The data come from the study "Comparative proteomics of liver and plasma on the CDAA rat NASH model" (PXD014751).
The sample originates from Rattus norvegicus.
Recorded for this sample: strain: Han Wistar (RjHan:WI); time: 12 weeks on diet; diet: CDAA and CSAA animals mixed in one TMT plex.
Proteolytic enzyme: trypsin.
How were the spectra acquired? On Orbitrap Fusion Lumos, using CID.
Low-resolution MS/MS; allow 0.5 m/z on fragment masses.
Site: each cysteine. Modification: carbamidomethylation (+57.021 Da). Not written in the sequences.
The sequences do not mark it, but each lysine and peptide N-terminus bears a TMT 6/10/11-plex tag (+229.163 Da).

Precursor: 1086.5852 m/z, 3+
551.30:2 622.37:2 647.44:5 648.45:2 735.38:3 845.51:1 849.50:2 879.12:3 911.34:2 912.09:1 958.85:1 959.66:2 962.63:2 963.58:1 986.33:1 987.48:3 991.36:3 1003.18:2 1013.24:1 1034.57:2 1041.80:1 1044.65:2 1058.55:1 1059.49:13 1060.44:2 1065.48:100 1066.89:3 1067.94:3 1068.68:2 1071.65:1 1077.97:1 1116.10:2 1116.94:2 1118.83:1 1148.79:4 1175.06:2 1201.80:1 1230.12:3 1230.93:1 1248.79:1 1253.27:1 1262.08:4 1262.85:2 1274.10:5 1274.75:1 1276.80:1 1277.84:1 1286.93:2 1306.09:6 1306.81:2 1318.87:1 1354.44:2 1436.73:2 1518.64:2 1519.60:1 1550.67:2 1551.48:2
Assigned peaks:
647.44 → y4+
1148.79 → y17++
1262.08 → y20++
551.30 → b3+
735.38 → b5+
1175.06 → b19++
1306.09 → b21++
1059.49 → b17-H2O++ or b17-NH3++
648.45 → y4+ isotope
Ranking:
1) SAYALGGLGSGICPN(+0.98)KETLM(+15.99)DLGTK (prob. 75%)
Observed mass: 3256.734 Da